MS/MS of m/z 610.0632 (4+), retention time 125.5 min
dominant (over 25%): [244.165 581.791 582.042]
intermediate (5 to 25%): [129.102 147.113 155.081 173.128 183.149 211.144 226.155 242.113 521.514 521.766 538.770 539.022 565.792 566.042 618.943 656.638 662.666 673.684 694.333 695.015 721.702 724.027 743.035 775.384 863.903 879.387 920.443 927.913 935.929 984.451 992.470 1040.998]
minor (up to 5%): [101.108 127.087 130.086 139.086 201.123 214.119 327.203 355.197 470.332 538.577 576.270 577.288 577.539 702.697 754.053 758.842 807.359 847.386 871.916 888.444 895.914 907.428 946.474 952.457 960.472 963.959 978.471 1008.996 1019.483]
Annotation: y1 +K = 147.113; y2 +P = 244.165; y4 +LI = 470.332; y17^3+ = 662.666; y18^3+ +P = 695.015; y19^3+ +S = 724.027; y20^3+ +G = 743.035; y21^3+ +P = 775.384; y21^4+ = 581.791; b2 +IP = 211.144; b4 +GS = 355.197; b18^2+ = 984.451; b18^3+ = 656.638; b19^2+ +L = 1040.998; b19^3+ = 694.333; y1-H2O = 129.102; y1-NH3 = 130.086; y2-H2O = 226.155; a2 = 183.149; a4 = 327.203; int(PGS) = 242.113; imm K = 101.108; y21^4+ iso1 = 582.042
Proposed peptide: IPGSPPESM[Oxidation]GRGRDWNVDLIPK
Match confidence: very likely
Modified residues: oxidation on M9; Molecular formula: C106H169N31O33S; Calculated monoisotopic mass: 2436.2220 Da; Precursor error: +0.7 ppm; Matched intensity: 64%; From protein: Rab GDP dissociation inhibitor beta (GDI2, P50395); Location: 58-79

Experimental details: Species sampled: Homo sapiens. Recorded for this sample: method: Q Exactive, LC-MS/MS. Proteins were subjected to digestion with trypsin. The fragments were produced by HCD.